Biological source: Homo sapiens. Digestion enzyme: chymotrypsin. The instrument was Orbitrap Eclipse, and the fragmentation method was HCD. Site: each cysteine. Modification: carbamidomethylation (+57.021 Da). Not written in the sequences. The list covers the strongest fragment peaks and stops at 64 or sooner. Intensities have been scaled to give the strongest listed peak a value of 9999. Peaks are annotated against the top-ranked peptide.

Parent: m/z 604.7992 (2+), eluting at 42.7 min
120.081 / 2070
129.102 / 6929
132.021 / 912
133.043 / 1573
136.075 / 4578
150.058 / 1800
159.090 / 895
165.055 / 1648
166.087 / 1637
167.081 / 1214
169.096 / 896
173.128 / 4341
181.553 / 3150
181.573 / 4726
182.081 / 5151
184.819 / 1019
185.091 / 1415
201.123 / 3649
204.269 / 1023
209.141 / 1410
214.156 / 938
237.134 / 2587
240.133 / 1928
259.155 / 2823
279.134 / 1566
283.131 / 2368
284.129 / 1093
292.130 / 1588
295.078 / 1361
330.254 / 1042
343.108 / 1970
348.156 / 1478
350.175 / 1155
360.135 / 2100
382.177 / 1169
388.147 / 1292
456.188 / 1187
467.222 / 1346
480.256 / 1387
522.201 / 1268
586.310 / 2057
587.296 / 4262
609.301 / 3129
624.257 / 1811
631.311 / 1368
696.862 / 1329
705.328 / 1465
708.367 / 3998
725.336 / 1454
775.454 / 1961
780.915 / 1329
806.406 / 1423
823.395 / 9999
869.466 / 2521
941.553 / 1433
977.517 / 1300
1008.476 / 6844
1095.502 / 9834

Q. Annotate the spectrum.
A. 120.081 (immonium F), 166.087 (y1), 173.128 (a2), 201.123 (b2), 240.133 (b3-H2O), 388.147 (int(SGQD)), 467.222 (y8-H2O++), 480.256 (y4), 609.301 (y5), 708.367 (y6), 823.395 (y7), 1008.476 (y9), 1095.502 (y10)

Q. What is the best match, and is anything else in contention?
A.
#1 LSGQDVERGTF, 0.99

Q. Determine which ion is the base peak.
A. For m/z 823.395, the assignment is y7: the last 7 residues (DVERGTF), charge 1+.

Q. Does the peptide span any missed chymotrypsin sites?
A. Missed cleavage count: 1; located after L1.

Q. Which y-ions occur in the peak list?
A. y1, y4, y5, y6, y7, y9 and y10.

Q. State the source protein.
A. 2-oxoglutarate dehydrogenase-like, mitochondrial (OGDHL, Q9ULD0), residues 660 to 670; the same sequence is also encoded elsewhere (other genes: 1).